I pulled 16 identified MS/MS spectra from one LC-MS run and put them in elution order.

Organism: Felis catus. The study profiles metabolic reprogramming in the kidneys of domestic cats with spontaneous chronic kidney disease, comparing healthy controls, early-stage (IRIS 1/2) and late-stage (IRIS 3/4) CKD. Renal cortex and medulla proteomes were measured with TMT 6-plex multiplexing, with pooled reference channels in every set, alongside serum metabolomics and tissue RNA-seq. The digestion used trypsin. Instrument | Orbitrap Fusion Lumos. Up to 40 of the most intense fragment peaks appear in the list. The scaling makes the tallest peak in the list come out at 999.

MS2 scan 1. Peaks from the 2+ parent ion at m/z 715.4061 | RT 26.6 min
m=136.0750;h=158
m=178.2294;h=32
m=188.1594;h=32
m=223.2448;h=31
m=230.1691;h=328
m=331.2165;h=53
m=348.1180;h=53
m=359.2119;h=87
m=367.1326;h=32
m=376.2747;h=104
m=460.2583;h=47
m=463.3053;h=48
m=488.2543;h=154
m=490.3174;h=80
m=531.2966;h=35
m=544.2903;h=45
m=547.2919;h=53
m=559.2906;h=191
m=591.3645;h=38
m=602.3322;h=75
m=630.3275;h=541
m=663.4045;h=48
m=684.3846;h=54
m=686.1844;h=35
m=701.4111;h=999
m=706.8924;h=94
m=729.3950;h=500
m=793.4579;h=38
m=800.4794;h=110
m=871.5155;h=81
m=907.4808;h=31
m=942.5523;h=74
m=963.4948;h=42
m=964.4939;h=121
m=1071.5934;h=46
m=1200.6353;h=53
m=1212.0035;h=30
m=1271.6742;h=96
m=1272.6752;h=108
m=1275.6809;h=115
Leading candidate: (tmt)-EEAAVPNNK(tmt)
Match confidence: 0.99
Lower-ranked matches: none
Mods: a TMT 6/10/11-plex tag on the N-terminus and a TMT 6/10/11-plex tag on K9
Chemical formula: C56[13C]8H106N14[15N]2O20
Calculated monoisotopic mass: 1428.7978 Da
Share of listed intensity explained: 75%
Bonds covered: 7 of 8
Measured neutral mass: 1428.798 Da
Annotation: y4 at 701.4111; b4 at 630.3275; b5 at 729.3950; cleaved tag at 230.1691; b3 at 559.2906; b2 at 488.2543; y5 at 800.4794; y1 at 376.2747; parent-NH3 2+ at 706.8924; b1 at 359.2119; y6 at 871.5155; y2 at 490.3174; a4 at 602.3322; y7 at 942.5523; y4-NH3 at 684.3846; a1 at 331.2165; a2 at 460.2583; y8 at 1071.5934; a3 at 531.2966

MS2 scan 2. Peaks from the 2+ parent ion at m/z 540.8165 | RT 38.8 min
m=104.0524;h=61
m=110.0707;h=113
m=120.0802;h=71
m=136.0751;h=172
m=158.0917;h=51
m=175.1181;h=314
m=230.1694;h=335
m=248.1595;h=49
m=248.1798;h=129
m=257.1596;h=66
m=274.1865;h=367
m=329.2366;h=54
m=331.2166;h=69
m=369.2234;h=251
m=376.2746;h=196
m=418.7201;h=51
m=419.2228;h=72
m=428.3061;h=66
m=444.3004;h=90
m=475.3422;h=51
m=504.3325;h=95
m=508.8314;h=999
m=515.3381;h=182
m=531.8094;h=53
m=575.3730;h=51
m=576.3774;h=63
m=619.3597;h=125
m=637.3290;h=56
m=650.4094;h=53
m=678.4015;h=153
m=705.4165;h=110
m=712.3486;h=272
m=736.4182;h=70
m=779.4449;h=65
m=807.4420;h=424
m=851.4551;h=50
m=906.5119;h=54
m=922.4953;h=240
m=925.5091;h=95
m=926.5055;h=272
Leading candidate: (tmt)-TIAYEVR
Match confidence: 0.99
Lower-ranked matches: none
Mods: a TMT 6/10/11-plex tag on the N-terminus
Chemical formula: C46[13C]4H82N11[15N]O14
Calculated monoisotopic mass: 1079.6178 Da
Share of listed intensity explained: 41%
Bonds covered: 6 of 6
Measured neutral mass: 1079.618 Da
Annotation: b5 at 807.4420; y2 at 274.1865; cleaved tag at 230.1694; y1 at 175.1181; b3 at 515.3381; immonium Y at 136.0751; b4 at 678.4015; b2 at 444.3004; b1 at 331.2166; y2-NH3 at 257.1596; a5 at 779.4449; y5 at 637.3290; b6 at 906.5119; parent-H2O 2+ at 531.8094; a4 at 650.4094; y1-NH3 at 158.0917

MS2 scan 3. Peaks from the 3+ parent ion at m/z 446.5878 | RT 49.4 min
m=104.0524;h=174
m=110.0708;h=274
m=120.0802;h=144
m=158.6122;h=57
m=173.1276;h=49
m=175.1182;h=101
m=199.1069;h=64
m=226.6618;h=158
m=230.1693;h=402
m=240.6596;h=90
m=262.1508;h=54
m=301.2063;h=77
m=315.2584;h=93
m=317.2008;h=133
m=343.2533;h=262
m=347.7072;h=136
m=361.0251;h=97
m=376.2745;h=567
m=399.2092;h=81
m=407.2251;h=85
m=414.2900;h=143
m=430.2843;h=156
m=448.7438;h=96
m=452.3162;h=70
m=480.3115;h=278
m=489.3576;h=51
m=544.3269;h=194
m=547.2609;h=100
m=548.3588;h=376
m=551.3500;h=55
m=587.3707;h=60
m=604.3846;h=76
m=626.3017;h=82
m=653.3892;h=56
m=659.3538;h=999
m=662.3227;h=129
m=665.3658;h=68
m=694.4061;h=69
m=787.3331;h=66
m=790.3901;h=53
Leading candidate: (tmt)-SLNDMTAK(tmt)
Match confidence: 0.98
Lower-ranked matches: none
Mods: a TMT 6/10/11-plex tag on the N-terminus and a TMT 6/10/11-plex tag on K8
Chemical formula: C51[13C]8H102N12[15N]2O18S
Calculated monoisotopic mass: 1336.7426 Da
Share of listed intensity explained: 49%
Bonds covered: 6 of 7
Measured neutral mass: 1336.742 Da
Annotation: b4 at 659.3538; y1 at 376.2745; cleaved tag at 230.1693; y3 at 548.3588; b3 at 544.3269; immonium M at 104.0524; b2 at 430.2843; b1 at 317.2008; b5 at 790.3901

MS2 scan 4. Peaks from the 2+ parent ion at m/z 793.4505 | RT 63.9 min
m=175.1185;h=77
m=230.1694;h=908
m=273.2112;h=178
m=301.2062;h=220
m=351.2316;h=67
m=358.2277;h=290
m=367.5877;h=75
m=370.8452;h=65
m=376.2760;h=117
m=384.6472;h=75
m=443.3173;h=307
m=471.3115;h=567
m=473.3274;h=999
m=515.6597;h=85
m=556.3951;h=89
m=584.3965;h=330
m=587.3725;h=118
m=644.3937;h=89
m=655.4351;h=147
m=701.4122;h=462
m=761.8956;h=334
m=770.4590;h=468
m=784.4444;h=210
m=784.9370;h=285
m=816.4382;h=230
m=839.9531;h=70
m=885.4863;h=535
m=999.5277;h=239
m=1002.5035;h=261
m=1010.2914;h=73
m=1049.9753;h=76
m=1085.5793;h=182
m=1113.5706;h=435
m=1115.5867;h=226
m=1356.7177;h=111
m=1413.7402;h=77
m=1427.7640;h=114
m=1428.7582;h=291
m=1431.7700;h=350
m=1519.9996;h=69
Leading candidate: (tmt)-AGLLADDGGNPK(tmt)
Match confidence: 0.99
Lower-ranked matches: none
Mods: a TMT 6/10/11-plex tag on the N-terminus and a TMT 6/10/11-plex tag on K12
Chemical formula: C63[13C]8H118N16[15N]2O22
Calculated monoisotopic mass: 1584.8877 Da
Share of listed intensity explained: 79%
Bonds covered: 11 of 11
Measured neutral mass: 1584.886 Da
Annotation: y2 at 473.3274; cleaved tag at 230.1694; b3 at 471.3115; b7 at 885.4863; b6 at 770.4590; y5 at 701.4122; b10 at 1113.5706; b4 at 584.3965; a3 at 443.3173; b2 at 358.2277; parent-NH3 2+ at 784.9370; y8 at 1002.5035; b9 at 999.5277; y6 at 816.4382; y9 at 1115.5867; b1 at 301.2062; parent-H2O 2+ at 784.4444; a10 at 1085.5793; a1 at 273.2112; b5 at 655.4351; y3 at 587.3725; y1 at 376.2760; y4 at 644.3937

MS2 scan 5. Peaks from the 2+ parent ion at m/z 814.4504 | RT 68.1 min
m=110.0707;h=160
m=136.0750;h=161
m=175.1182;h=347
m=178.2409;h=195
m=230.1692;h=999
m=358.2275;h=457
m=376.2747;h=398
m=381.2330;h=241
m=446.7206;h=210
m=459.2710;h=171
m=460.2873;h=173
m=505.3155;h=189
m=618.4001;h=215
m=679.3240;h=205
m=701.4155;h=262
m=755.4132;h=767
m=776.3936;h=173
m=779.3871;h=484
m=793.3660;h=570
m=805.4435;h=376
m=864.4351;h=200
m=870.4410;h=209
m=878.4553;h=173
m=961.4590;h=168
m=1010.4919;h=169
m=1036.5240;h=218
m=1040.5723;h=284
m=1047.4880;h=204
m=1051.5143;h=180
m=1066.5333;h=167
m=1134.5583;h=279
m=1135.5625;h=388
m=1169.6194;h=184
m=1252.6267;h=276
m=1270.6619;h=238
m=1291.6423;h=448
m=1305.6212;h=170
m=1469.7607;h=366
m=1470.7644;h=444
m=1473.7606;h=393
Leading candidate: (tmt)-QTESTSFLEK(tmt)
Match confidence: 0.99
Lower-ranked matches: none
Mods: a TMT 6/10/11-plex tag on the N-terminus and a TMT 6/10/11-plex tag on K10
Chemical formula: C66[13C]8H120N14[15N]2O24
Calculated monoisotopic mass: 1626.8870 Da
Share of listed intensity explained: 35%
Bonds covered: 7 of 9
Measured neutral mass: 1626.886 Da
Annotation: cleaved tag at 230.1692; b1 at 358.2275; y1 at 376.2747; parent-H2O 2+ at 805.4435; y7 at 1040.5723; b9 at 1252.6267; y9 at 1270.6619; y3 at 618.4001; y2 at 505.3155; y8 at 1169.6194; b5 at 776.3936; b2 at 459.2710; b7 at 1010.4919

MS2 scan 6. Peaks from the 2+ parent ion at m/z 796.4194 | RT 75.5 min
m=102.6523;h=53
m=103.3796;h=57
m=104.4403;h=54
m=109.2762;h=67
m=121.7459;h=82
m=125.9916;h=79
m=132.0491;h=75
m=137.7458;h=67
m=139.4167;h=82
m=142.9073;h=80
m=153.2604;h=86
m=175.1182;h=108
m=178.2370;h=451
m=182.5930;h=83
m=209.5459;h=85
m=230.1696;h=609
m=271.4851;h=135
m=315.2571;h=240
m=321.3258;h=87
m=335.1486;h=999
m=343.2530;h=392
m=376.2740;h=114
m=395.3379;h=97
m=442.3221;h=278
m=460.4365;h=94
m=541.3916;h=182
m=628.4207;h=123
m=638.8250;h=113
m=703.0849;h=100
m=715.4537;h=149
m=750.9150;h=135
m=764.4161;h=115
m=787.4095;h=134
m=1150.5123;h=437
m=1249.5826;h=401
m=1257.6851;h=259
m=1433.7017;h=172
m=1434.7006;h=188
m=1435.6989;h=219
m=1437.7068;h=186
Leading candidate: (tmt)-LVVSSLQGEDC(cam)R
Match confidence: 0.99
Lower-ranked matches: none
Mods: a TMT 6/10/11-plex tag on the N-terminus and carbamidomethylation on C11
Chemical formula: C63[13C]4H115N18[15N]O23S
Calculated monoisotopic mass: 1590.8238 Da
Share of listed intensity explained: 58%
Bonds covered: 7 of 11
Measured neutral mass: 1590.824 Da
Annotation: y2 at 335.1486; cleaved tag at 230.1696; y10 at 1150.5123; y11 at 1249.5826; b1 at 343.2530; b2 at 442.3221; b10 at 1257.6851; a1 at 315.2571; b3 at 541.3916; b5 at 715.4537; parent-H2O 2+ at 787.4095; b4 at 628.4207; y1 at 175.1182

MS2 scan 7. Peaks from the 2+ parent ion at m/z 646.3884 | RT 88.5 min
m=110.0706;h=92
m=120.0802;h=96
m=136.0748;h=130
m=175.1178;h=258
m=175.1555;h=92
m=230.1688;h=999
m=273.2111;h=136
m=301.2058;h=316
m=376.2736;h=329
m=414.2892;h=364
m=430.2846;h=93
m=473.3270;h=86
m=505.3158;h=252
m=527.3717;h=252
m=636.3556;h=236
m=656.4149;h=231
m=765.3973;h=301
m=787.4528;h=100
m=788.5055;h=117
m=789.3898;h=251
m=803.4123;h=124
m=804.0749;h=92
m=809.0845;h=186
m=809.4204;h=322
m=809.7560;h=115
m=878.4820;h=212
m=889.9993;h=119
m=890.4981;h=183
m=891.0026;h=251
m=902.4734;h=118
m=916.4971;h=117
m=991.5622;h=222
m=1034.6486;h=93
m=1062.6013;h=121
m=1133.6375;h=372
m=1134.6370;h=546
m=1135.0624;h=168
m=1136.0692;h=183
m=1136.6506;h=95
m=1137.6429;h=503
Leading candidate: (tmt)-ALIEMEK(tmt)
Match confidence: 0.99
Lower-ranked matches: none
Mods: a TMT 6/10/11-plex tag on the N-terminus and a TMT 6/10/11-plex tag on K7
Chemical formula: C52[13C]8H104N10[15N]2O16S
Calculated monoisotopic mass: 1290.7623 Da
Share of listed intensity explained: 46%
Bonds covered: 6 of 6
Measured neutral mass: 1290.762 Da
Annotation: cleaved tag at 230.1688; b2 at 414.2892; y1 at 376.2736; b1 at 301.2058; y4 at 765.3973; b3 at 527.3717; y2 at 505.3158; y3 at 636.3556; b4 at 656.4149; y6 at 991.5622; y5 at 878.4820; a1 at 273.2111; b6 at 916.4971; b5 at 787.4528

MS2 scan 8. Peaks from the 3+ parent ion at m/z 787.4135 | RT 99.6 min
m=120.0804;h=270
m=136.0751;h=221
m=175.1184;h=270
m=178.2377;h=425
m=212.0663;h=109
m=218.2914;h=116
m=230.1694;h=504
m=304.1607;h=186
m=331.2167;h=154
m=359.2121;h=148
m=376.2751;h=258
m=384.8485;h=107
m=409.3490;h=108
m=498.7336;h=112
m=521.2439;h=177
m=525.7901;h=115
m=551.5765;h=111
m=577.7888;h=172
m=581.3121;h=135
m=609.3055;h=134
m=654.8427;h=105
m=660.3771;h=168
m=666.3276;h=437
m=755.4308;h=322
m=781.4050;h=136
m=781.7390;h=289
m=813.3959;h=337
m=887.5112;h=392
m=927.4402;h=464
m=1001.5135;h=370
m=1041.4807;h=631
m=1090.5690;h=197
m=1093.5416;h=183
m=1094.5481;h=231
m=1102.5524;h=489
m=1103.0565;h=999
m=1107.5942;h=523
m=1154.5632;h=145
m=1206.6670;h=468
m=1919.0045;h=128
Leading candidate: (tmt)-ESYGFNNIVGYPK(tmt)EER
Match confidence: 0.99
Lower-ranked matches: none
Mods: a TMT 6/10/11-plex tag on the N-terminus and a TMT 6/10/11-plex tag on K13
Chemical formula: C101[13C]8H164N24[15N]2O32
Calculated monoisotopic mass: 2359.2214 Da
Share of listed intensity explained: 62%
Bonds covered: 12 of 15
Measured neutral mass: 2359.219 Da
Annotation: b7 at 1041.4807; y7 at 1107.5942; cleaved tag at 230.1694; y8 at 1206.6670; b6 at 927.4402; b4 at 666.3276; y5 at 887.5112; y15 2+ at 1001.5135; b5 at 813.3959; parent-NH3 3+ at 781.7390; immonium F at 120.0804; y1 at 175.1184; immonium Y at 136.0751; y7-NH3 at 1090.5690; y2 at 304.1607; y9 2+ at 660.3771; a1 at 331.2167; b1 at 359.2121; b8 at 1154.5632; parent-H2O 3+ at 781.4050; a3 at 581.3121; b3 at 609.3055; y6 2+ at 525.7901

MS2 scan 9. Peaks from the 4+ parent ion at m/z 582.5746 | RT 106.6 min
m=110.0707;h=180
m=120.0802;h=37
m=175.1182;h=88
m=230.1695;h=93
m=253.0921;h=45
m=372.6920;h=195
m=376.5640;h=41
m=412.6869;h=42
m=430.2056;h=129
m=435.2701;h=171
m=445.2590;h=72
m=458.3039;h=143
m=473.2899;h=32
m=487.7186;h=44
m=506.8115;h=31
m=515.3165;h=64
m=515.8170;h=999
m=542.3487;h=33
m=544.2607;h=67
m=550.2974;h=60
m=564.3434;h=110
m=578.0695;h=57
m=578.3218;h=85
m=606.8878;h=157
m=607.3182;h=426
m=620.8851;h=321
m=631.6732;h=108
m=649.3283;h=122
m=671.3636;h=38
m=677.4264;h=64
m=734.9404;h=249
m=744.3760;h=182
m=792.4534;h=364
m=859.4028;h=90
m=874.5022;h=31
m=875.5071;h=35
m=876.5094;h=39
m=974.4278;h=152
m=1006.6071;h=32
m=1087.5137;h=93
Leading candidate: (tmt)-AGSLK(tmt)DPLLDDHGDFIR
Match confidence: 0.99
Lower-ranked matches: none
Mods: a TMT 6/10/11-plex tag on the N-terminus and a TMT 6/10/11-plex tag on K5
Chemical formula: C98[13C]8H169N25[15N]2O31
Calculated monoisotopic mass: 2326.2687 Da
Share of listed intensity explained: 90%
Bonds covered: 12 of 16
Measured neutral mass: 2326.269 Da
Annotation: b6 2+ at 515.8170; y5 at 607.3182; b11 2+ at 792.4534; b8 2+ at 620.8851; b10 2+ at 734.9404; y6 2+ at 372.6920; y6 at 744.3760; immonium H at 110.0707; y3 at 435.2701; y8 at 974.4278; b5 2+ at 458.3039; y7 2+ at 430.2056; y11 2+ at 649.3283; b7 2+ at 564.3434; b14 3+ at 631.6732; cleaved tag at 230.1695; y9 at 1087.5137; y7 at 859.4028; y1 at 175.1182; parent-NH3 4+ at 578.3218; b3 at 445.2590; y9 2+ at 544.2607; b9 2+ at 677.4264; y4 at 550.2974; parent-H2O 4+ at 578.0695; DH internal at 253.0921; y8 2+ at 487.7186; immonium F at 120.0802; K(tmt)D internal at 473.2899; b6-H2O 2+ at 506.8115

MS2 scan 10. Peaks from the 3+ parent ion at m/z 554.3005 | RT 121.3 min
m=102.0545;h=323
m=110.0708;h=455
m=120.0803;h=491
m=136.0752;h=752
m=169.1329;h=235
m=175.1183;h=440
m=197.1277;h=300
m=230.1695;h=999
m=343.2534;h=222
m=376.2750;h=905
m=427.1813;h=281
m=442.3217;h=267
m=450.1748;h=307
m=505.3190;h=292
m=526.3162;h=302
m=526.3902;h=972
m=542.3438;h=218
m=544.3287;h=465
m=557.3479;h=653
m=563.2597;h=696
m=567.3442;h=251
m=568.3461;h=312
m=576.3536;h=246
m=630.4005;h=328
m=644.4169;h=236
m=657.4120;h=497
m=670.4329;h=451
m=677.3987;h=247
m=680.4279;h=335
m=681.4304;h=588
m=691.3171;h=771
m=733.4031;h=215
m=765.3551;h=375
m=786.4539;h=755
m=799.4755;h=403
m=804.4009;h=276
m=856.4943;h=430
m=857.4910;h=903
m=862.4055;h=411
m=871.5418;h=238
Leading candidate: (tmt)-NLSLEAIQLC(cam)DR
Match confidence: 0.98
Lower-ranked matches: none
Mods: a TMT 6/10/11-plex tag on the N-terminus and carbamidomethylation on C10
Chemical formula: C67[13C]4H122N19[15N]O23S
Calculated monoisotopic mass: 1659.8817 Da
Share of listed intensity explained: 38%
Bonds covered: 8 of 11
Measured neutral mass: 1659.880 Da
Annotation: cleaved tag at 230.1695; b6 at 857.4910; y5 at 691.3171; b5 at 786.4539; y4 at 563.2597; b4 at 657.4120; b3 at 544.3287; y1 at 175.1183; immonium E at 102.0545; y3 at 450.1748; b3-H2O at 526.3162; y6 at 804.4009

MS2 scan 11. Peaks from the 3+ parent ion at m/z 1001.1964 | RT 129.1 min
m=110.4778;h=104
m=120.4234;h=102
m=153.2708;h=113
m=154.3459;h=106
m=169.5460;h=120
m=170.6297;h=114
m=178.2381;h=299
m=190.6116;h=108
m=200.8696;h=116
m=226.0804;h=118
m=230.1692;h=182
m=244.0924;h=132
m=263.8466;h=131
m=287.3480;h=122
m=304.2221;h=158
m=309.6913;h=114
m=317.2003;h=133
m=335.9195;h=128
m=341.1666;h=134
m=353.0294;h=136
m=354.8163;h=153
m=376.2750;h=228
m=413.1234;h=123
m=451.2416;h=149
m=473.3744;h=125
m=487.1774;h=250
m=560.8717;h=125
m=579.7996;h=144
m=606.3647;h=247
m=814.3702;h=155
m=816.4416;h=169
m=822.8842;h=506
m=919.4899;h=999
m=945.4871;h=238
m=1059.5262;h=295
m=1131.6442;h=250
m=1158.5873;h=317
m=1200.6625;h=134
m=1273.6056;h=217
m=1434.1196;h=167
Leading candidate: (tmt)-SLGSNQENVDQNEIIVIPTDTEK(tmt)
Match confidence: 0.90
Lower-ranked matches: none
Mods: a TMT 6/10/11-plex tag on the N-terminus and a TMT 6/10/11-plex tag on K23
Chemical formula: C122[13C]8H215N31[15N]2O47
Calculated monoisotopic mass: 3000.5657 Da
Share of listed intensity explained: 51%
Bonds covered: 10 of 22
Measured neutral mass: 3000.567 Da
Annotation: y6 at 919.4899; b9 at 1158.5873; b8 at 1059.5262; y8 at 1131.6442; DQNE internal at 487.1774; y3 at 606.3647; b7 at 945.4871; y1 at 376.2750; b10 at 1273.6056; cleaved tag at 230.1692; b6 at 816.4416; y6-H2O 2+ at 451.2416; b1 at 317.2003; EN internal at 244.0924; EN-H2O internal at 226.0804

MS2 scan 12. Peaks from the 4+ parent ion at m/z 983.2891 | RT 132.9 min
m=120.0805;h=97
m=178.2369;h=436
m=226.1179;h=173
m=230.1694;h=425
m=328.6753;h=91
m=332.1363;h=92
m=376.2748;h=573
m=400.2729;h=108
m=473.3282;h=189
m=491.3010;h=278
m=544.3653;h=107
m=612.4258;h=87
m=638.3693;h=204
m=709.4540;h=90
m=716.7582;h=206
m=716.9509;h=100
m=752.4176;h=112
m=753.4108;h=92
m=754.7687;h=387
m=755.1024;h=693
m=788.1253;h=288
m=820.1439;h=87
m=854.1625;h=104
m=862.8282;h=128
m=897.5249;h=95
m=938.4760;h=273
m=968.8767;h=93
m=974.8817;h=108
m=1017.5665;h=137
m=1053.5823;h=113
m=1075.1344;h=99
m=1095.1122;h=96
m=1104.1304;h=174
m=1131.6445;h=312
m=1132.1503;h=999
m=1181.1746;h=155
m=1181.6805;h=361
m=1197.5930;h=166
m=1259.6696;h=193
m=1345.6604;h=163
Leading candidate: (tmt)-GLVLGIYNK(tmt)EK(tmt)EDDVPQFTSAGENFDK(tmt)
Match confidence: 0.90
Lower-ranked matches: none
Mods: a TMT 6/10/11-plex tag on the N-terminus, a TMT 6/10/11-plex tag on K9, a TMT 6/10/11-plex tag on K11 and a TMT 6/10/11-plex tag on K27
Chemical formula: C166[13C]16H285N37[15N]4O54
Calculated monoisotopic mass: 3929.1234 Da
Share of listed intensity explained: 51%
Bonds covered: 12 of 26
Measured neutral mass: 3929.127 Da
Annotation: b14 3+ 13C at 755.1024; y1 at 376.2748; cleaved tag at 230.1694; b14 3+ at 754.7687; b15 2+ 13C at 1181.6805; b14 2+ at 1131.6445; y2 at 491.3010; y6 at 938.4760; y3 at 638.3693; y9 at 1197.5930; b15 2+ at 1181.1746; b17 3+ at 862.8282; y4 at 752.4176; b2 at 400.2729; immonium F at 120.0805; b4 at 612.4258; b16 3+ at 820.1439

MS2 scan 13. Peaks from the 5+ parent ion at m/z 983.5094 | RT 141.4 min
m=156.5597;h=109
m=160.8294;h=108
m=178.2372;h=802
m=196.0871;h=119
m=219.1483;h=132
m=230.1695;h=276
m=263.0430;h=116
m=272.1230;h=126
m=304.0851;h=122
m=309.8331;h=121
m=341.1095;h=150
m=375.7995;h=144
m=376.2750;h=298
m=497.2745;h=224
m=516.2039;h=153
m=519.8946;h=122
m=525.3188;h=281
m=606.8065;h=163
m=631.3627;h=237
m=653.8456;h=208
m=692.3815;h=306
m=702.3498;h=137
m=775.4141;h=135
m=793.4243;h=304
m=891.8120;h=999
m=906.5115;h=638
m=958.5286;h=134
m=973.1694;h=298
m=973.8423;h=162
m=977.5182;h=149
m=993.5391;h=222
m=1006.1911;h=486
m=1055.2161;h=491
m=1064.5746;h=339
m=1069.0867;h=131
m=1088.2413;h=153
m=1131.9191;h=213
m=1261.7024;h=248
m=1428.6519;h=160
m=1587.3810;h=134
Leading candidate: (tmt)-FTVDTISAGQGDVMVFVEDPEGNK(tmt)EEAQVTPDSDK(tmt)NK(tmt)
Match confidence: 0.90
Lower-ranked matches: none
Mods: a TMT 6/10/11-plex tag on the N-terminus, a TMT 6/10/11-plex tag on K24, a TMT 6/10/11-plex tag on K35 and a TMT 6/10/11-plex tag on K37
Chemical formula: C202[13C]16H346N48[15N]4O73S
Calculated monoisotopic mass: 4912.5100 Da
Share of listed intensity explained: 61%
Bonds covered: 14 of 36
Measured neutral mass: 4912.511 Da
Annotation: y18 3+ at 891.8120; b6 at 906.5115; y22 3+ at 1055.2161; y21 3+ at 1006.1911; b8 at 1064.5746; b4 at 692.3815; b5 at 793.4243; y1 at 376.2750; y20 3+ at 973.1694; y5 2+ at 525.3188; cleaved tag at 230.1695; y7 at 1261.7024; y7 2+ at 631.3627; b7 at 993.5391; y24 3+ at 1131.9191; y23 3+ at 1088.2413; b5-H2O at 775.4141; GDV internal at 272.1230

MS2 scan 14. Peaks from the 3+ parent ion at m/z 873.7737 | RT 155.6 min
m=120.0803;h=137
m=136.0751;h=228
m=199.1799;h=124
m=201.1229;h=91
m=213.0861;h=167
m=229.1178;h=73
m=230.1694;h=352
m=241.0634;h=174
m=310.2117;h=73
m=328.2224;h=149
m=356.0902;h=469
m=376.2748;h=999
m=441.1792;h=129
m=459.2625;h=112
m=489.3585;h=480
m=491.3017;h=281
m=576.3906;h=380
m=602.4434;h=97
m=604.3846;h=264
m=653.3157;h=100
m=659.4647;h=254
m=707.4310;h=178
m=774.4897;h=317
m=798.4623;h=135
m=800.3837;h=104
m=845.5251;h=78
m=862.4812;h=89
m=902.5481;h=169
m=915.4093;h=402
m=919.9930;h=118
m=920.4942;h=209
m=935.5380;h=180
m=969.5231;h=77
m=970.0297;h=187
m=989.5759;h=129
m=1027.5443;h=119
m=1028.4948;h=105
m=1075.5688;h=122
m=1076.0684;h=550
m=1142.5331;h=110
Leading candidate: (tmt)-YMEFDLNNEGEIDLMSLK(tmt)
Match confidence: 0.99
Lower-ranked matches: none
Mods: a TMT 6/10/11-plex tag on the N-terminus and a TMT 6/10/11-plex tag on K18
Chemical formula: C110[13C]8H185N23[15N]2O37S2
Calculated monoisotopic mass: 2618.3014 Da
Share of listed intensity explained: 46%
Bonds covered: 10 of 17
Measured neutral mass: 2618.299 Da
Annotation: y1 at 376.2748; y2 at 489.3585; b5 at 915.4093; y3 at 576.3906; cleaved tag at 230.1694; immonium Y at 136.0751; y6 at 935.5380; y4 at 707.4310; immonium F at 120.0803; b7 at 1142.5331; b6 at 1028.4948; b4 at 800.3837; b3 at 653.3157; SL internal at 201.1229; DL internal at 229.1178

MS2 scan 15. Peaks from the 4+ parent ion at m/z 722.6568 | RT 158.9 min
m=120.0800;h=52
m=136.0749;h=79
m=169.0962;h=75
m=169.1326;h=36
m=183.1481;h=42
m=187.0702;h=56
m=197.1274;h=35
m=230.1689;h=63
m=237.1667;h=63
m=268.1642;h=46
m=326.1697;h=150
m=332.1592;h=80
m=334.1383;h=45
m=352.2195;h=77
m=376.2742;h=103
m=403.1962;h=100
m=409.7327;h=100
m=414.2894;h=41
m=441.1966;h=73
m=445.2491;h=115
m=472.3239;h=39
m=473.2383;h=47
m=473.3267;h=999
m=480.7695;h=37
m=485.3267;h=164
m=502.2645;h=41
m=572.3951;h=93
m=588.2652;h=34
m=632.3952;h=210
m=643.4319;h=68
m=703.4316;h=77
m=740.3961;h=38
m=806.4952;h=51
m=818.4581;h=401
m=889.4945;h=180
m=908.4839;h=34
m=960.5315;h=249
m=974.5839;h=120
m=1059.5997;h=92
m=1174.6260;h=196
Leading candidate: (tmt)-IAAFADAAVDPIDFPVAPAYAVPK(tmt)
Match confidence: 0.99
Lower-ranked matches: none
Mods: a TMT 6/10/11-plex tag on the N-terminus and a TMT 6/10/11-plex tag on K24
Chemical formula: C132[13C]8H213N27[15N]2O36
Calculated monoisotopic mass: 2886.5937 Da
Share of listed intensity explained: 89%
Bonds covered: 15 of 23
Measured neutral mass: 2886.598 Da
Annotation: y2 at 473.3267; b6 at 818.4581; b8 at 960.5315; b4 at 632.3952; b10 at 1174.6260; b7 at 889.4945; b3 at 485.3267; DPI internal at 326.1697; y7 at 974.5839; y1 at 376.2742; APAY internal at 403.1962; y3 at 572.3951; b9 at 1059.5997; PAY internal at 332.1592; immonium Y at 136.0749; b5 at 703.4316; AP internal at 169.0962; DPID internal at 441.1966; y4 at 643.4319; cleaved tag at 230.1689; y2 2+ at 237.1667; AD internal at 187.0702; immonium F at 120.0800; y5 at 806.4952; PIDF internal at 473.2383; PVA internal at 268.1642; FAD internal at 334.1383; PAYAV internal at 502.2645; b2 at 414.2894; PV-CO internal at 169.1326; PV internal at 197.1274

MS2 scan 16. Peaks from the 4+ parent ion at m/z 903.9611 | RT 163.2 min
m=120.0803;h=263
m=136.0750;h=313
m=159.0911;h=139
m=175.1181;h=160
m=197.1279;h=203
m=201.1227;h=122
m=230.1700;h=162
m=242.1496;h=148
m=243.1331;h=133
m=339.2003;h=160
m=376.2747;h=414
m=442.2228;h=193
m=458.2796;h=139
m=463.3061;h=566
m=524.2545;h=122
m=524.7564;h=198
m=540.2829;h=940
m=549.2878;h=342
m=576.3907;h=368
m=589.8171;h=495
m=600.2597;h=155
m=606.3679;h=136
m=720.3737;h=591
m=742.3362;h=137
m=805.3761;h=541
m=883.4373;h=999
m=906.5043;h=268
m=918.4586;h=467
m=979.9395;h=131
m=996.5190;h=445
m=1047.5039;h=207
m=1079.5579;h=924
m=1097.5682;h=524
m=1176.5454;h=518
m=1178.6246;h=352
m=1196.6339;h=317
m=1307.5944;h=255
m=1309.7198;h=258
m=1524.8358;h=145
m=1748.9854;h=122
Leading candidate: (tmt)-TTDEELEEMLESGNPAIFTSGIIDSQISK(tmt)
Match confidence: 0.90
Lower-ranked matches: none
Mods: a TMT 6/10/11-plex tag on the N-terminus and a TMT 6/10/11-plex tag on K29
Chemical formula: C150[13C]8H256N34[15N]2O57S
Calculated monoisotopic mass: 3611.8170 Da
Share of listed intensity explained: 32%
Bonds covered: 10 of 28
Measured neutral mass: 3611.815 Da
Annotation: y2 at 463.3061; b5 at 805.3761; b8 at 1176.5454; b6 at 918.4586; y1 at 376.2747; y3 at 576.3907; y6 at 906.5043; immonium F at 120.0803; b9 at 1307.5944; b7 at 1047.5039; cleaved tag at 230.1700; y12 at 1524.8358